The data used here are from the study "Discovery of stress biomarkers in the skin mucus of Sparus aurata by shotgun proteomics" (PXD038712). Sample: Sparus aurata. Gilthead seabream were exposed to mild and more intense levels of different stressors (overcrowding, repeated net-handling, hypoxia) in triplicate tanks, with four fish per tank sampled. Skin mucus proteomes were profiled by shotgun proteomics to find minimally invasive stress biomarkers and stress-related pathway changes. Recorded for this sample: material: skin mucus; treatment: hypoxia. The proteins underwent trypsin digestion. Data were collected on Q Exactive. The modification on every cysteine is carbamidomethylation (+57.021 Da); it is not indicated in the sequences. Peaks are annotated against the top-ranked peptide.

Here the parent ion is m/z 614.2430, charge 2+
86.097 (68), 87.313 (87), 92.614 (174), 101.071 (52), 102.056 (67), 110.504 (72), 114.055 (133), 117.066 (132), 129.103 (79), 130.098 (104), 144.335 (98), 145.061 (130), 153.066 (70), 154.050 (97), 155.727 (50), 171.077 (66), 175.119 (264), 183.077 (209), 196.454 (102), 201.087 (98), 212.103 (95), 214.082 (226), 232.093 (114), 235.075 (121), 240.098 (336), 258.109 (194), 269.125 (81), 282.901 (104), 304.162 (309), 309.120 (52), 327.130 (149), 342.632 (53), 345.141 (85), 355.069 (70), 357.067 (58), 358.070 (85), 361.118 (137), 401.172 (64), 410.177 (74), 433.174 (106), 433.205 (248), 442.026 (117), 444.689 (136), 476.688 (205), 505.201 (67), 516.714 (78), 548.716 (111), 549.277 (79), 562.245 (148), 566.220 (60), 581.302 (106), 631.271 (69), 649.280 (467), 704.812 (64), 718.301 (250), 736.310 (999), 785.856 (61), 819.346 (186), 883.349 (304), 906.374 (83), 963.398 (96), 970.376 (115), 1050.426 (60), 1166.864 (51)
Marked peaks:
* 102.056 = immonium E
* 114.055 = b1
* 117.066 = internal SG-CO
* 145.061 = internal SG
* 175.119 = y1
* 183.077 = b2-H2O
* 201.087 = b2
* 214.082 = internal SGS-H2O
* 232.093 = internal SGS
* 235.075 = internal SM[+15.9949]
* 240.098 = b3-H2O
* 258.109 = b3
* 304.162 = y2
* 327.130 = b4-H2O
* 345.141 = b4
* 433.174 = y7-H2O^2
* 433.205 = y3
* 476.688 = y8-H2O^2
* 505.201 = y9-H2O^2
* 548.716 = y10-H2O^2
* 562.245 = y4
* 631.271 = y5-H2O
* 649.280 = y5
* 718.301 = y6-H2O
* 736.310 = y6
* 819.346 = y7-CH4SO
* 883.349 = y7
* 963.398 = y9-CH4SO
* 970.376 = y8
Match: [+42.0106]-ASGSM[+15.9949]SSEEER (confident, 99%)
PTMs: acetylation on the N-terminus and oxidation on M5
Chemical formula: C45H74N14O24S
Mass error: -0.5 ppm
Explained intensity: 67%
Bonds covered: 10 of 10
Organism: Sparus aurata
Precursor neutral mass: 1226.471 Da
Residues whose order the peaks leave open: none